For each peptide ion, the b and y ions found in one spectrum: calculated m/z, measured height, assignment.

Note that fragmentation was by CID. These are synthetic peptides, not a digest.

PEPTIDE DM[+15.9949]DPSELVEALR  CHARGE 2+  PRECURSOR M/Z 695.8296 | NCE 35
263.070 18 b2
288.203 10 y2
359.240 22 y3
378.097 36 b3
475.149 2 b4
488.283 70 y4
507.285 6 y9 2+
562.181 3 b5
564.798 11 y10 2+
587.351 42 y5
638.316 9 y11 2+
700.435 9 y6
804.308 25 b7
829.478 9 y7
903.376 41 b8
916.510 9 y8
1013.563 100 y9
1032.419 16 b9
1103.456 11 b10
1128.589 57 y10
1216.540 21 b11

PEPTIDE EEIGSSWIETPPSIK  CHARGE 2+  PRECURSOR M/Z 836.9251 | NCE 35
259.092 1 b2
347.229 2 y3
372.177 2 b3
444.282 3 y4
516.230 2 b5
541.334 100 y5
603.262 2 b6
642.382 37 y6
651.340 2 y12 2+
707.882 30 y13 2+
771.425 45 y7
772.404 6 y14 2+
789.341 7 b7
884.509 53 y8
902.425 11 b8
1031.468 14 b9
1070.588 22 y9
1132.516 41 b10
1157.620 18 y10
1244.652 7 y11
1301.674 18 y12
1414.758 3 y13
1526.737 5 b14

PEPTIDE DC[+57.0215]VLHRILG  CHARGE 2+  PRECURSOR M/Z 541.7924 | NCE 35
189.123 2 y2
276.065 17 b2
298.187 4 y5 2+
302.207 2 y3
354.729 3 y6 2+
375.133 20 b3
391.192 40 b6 2+
404.264 7 y7 2+
447.734 82 b7 2+
458.309 30 y4
484.279 30 y8 2+
488.217 6 b4
504.276 100 b8 2+
595.367 55 y5
625.276 13 b5
708.452 52 y6
781.377 12 b6
807.520 20 y7
894.461 7 b7

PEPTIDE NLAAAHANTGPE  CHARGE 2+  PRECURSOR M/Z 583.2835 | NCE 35
228.134 6 b2
245.113 74 y2
299.171 9 b3
302.135 38 y3
325.174 4 b7 2+
363.164 4 y7 2+
370.208 9 b4
403.182 33 y4
432.720 4 b9 2+
434.201 5 y9 2+
441.246 12 b5
461.230 17 b10 2+
469.720 21 y10 2+
509.757 54 b11 2+
517.225 17 y5
526.262 31 y11 2+
578.305 5 b6
588.262 1 y6
649.342 17 b7
725.321 15 y7
763.385 55 b8
796.358 26 y8
864.432 62 b9
867.396 28 y9
921.454 100 b10
938.433 12 y10
1018.506 9 b11
1051.517 3 y11

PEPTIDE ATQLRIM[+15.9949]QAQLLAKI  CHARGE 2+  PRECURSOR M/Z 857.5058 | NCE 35
331.234 12 y3
444.318 6 y4
515.279 12 b9 2+
557.402 6 y5
570.336 25 b5
579.308 50 b10 2+
635.850 100 b11 2+
683.420 31 b6
685.461 12 y6
692.392 44 b12 2+
727.911 38 b13 2+
756.498 6 y7
791.958 12 b14 2+
830.455 19 b7
958.514 19 b8
1029.551 25 b9
1157.609 31 b10
1270.694 38 b11
1383.778 56 b12
1454.815 75 b13